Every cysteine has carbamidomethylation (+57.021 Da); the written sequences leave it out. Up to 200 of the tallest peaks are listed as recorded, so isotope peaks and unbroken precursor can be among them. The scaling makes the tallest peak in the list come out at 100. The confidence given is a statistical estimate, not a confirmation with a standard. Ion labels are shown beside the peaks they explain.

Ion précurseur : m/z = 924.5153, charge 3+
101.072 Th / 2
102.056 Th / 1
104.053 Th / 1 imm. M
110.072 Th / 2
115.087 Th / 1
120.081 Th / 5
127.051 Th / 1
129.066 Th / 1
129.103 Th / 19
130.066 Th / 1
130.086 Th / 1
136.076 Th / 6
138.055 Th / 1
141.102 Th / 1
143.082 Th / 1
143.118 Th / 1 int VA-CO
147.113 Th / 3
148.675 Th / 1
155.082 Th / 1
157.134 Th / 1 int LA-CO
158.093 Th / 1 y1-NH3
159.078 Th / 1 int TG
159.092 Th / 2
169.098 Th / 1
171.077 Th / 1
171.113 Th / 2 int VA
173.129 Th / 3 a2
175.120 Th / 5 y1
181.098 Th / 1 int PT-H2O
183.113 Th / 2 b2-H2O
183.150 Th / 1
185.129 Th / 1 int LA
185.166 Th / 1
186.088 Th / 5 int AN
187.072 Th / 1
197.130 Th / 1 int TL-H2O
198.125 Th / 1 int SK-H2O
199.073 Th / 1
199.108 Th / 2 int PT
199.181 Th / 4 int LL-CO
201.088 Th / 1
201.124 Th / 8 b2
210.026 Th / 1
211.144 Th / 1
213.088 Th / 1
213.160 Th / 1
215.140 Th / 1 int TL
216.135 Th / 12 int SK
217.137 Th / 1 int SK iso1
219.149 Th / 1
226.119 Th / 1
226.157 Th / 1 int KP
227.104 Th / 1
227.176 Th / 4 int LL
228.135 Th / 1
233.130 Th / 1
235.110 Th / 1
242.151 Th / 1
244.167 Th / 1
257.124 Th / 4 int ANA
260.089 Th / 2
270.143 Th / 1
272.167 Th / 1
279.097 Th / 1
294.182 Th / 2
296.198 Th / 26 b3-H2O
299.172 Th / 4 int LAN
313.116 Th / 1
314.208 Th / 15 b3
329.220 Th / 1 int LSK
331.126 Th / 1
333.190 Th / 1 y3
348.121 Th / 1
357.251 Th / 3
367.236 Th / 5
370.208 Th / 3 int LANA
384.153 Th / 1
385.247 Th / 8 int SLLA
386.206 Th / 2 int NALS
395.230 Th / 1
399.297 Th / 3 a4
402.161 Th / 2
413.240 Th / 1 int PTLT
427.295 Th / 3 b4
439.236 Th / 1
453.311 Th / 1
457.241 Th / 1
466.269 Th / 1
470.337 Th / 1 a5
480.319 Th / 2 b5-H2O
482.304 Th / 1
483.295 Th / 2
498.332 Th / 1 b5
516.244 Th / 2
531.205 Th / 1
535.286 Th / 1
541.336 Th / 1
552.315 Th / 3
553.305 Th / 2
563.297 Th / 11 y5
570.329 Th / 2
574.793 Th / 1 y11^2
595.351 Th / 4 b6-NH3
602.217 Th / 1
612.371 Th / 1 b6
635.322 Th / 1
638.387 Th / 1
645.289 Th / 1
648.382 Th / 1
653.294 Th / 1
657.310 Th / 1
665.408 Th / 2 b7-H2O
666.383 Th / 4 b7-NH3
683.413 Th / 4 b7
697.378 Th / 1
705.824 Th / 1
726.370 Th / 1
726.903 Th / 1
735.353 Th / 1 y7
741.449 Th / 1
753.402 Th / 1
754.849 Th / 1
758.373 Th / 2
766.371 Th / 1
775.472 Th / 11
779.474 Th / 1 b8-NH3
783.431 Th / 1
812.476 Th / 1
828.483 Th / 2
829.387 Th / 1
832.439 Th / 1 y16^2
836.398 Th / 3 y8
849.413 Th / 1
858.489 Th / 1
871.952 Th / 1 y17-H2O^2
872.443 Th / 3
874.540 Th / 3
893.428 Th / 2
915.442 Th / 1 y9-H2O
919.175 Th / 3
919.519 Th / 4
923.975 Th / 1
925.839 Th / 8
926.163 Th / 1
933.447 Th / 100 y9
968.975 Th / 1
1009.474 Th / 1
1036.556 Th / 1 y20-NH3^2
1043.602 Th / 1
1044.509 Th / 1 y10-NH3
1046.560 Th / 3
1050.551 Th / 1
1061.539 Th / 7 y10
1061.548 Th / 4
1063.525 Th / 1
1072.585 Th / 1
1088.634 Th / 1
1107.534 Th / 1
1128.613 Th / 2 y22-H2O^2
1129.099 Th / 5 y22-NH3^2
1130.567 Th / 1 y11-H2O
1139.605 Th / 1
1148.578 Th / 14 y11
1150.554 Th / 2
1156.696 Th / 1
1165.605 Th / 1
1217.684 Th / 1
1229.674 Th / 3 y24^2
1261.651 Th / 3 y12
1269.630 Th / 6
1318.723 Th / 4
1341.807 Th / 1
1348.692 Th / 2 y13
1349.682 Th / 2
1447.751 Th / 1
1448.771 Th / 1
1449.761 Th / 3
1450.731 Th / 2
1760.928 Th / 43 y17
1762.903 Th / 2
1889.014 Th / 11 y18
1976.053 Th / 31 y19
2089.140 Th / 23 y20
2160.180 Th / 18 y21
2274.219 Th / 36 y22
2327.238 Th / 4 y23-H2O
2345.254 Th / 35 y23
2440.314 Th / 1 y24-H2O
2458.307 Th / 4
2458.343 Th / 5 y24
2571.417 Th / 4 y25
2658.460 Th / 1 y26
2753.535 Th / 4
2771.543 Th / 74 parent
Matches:
1) LSLLANALSKPTLTSLSKPTGDMVASR [99%]
Modified residues: none
Calculated mass: 2770.5263 Da
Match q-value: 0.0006

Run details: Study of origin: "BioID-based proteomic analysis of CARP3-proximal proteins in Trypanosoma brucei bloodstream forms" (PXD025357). Biological source: Trypanosoma brucei. Sample details: material: cells; time: bloodstream form. Proteins were subjected to digestion with trypsin. Data were collected on Q Exactive. The peak lists were processed by MaxQuant, which moves fragments of known charge to their 1+ m/z.